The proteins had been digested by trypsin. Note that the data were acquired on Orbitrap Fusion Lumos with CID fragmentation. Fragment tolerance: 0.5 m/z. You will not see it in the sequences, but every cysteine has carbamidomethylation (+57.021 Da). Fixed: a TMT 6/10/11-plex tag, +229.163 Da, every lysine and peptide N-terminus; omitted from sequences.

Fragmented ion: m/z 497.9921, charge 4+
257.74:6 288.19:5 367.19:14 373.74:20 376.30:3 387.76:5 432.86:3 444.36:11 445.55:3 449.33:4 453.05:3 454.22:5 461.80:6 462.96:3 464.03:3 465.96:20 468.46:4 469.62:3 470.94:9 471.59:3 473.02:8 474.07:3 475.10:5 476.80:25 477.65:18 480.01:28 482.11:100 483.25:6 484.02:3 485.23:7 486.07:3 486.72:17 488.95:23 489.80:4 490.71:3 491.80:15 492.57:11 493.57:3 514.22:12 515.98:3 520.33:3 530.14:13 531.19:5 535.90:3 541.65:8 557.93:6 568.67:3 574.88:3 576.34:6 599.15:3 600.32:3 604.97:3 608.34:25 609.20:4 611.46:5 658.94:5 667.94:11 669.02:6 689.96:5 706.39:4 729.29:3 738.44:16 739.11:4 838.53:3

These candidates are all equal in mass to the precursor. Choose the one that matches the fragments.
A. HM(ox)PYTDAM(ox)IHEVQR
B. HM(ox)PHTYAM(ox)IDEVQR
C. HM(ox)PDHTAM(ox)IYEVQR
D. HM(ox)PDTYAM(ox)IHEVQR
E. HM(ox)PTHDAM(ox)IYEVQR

Answer A: HM(ox)PYTDAM(ox)IHEVQR. The number of matched b and y ions is 16 for A, 12 for B, 14 for C, 14 for D and 13 for E.

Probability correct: 98%
Identified fragments:
608.34  y10++
738.44  y12++
367.19  b1
530.14  b11+++
514.22  b2